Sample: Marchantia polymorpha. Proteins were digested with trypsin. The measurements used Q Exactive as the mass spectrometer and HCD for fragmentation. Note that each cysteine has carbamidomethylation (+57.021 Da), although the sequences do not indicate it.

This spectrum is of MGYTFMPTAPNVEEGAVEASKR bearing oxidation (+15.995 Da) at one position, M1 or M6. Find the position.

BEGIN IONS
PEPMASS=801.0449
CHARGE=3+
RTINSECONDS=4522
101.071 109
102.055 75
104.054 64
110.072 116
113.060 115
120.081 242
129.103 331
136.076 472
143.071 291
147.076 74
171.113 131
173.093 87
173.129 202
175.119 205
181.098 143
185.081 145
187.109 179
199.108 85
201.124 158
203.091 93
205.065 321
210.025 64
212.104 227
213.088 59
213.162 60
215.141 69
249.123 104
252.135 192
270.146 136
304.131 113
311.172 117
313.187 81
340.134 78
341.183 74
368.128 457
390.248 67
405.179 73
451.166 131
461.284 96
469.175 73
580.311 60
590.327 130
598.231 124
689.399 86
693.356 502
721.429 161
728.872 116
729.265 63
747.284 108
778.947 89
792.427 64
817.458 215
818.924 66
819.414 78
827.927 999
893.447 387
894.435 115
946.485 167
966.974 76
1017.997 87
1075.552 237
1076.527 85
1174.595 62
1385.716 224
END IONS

For b2 at 205.065, b3 at 368.128 and y17++ at 893.447, M1 gives a match and placement on M6 gives none. Answer: M1 (M[+15.9949]GYTFMPTAPNVEEGAVEASKR).

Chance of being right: 99%
Annotation:
102.055  Imm-E
104.054  Imm-M
120.081  Imm-F
136.076  Imm-Y
171.113  internal-AV
173.093  internal-TA
175.119  y1
181.098  internal-PT-H2O
199.108  internal-PT
205.065  b2
212.104  internal-PN
249.123  internal-TF
252.135  internal-PTA-H2O
270.146  internal-PTA
304.131  b3-CH4SO
311.172  internal-PNV
340.134  a3
368.128  b3
390.248  y3
405.179  b4-CH4SO
451.166  b4-H2O
461.284  y4
469.175  b4
580.311  internal-PTAPNV
590.327  y5
598.231  b5-H2O
689.399  y6
693.356  y13++
728.872  y14++
729.265  b6-H2O
747.284  b6
817.458  y8
818.924  y16-H2O++
819.414  y16-NH3++
827.927  y16++
893.447  y17++
946.485  y9
966.974  y18++
1075.552  y10
1174.595  y11
1385.716  y13